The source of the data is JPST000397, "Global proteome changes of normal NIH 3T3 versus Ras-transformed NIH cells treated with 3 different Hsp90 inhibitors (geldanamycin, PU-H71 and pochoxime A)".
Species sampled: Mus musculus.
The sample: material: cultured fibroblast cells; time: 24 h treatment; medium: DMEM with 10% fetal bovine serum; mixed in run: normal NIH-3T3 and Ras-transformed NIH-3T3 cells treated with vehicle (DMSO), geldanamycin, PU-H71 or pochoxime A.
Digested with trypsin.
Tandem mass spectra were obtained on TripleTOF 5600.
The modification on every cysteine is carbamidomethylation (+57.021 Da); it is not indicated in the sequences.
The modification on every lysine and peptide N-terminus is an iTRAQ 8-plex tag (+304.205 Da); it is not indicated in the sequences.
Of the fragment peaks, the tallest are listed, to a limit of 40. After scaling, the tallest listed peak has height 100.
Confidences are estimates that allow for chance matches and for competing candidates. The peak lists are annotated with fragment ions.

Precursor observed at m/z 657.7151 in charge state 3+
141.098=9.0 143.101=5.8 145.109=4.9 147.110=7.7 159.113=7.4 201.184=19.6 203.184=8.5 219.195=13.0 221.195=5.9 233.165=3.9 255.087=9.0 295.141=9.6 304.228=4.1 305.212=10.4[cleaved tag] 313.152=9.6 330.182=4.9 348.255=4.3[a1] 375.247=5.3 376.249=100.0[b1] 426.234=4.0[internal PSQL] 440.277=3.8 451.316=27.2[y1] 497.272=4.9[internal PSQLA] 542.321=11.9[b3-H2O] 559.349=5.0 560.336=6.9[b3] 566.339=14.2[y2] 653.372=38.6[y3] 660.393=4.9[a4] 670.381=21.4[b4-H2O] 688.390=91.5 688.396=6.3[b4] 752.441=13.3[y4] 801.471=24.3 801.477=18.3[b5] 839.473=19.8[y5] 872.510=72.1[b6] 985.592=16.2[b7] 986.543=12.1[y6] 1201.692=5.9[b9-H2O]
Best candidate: APSQLALFSVSDK [near certain, 99%]
Mods: only the fixed ones
Formula: C75[13C]14H147N21[15N]2O26
Theoretical neutral mass: 1970.1298 Da
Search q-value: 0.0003
Source protein: Bifunctional purine biosynthesis protein ATIC (Atic, Q9CWJ9)
Position in protein: 2-14
Residues whose order the peaks leave open: P2-S3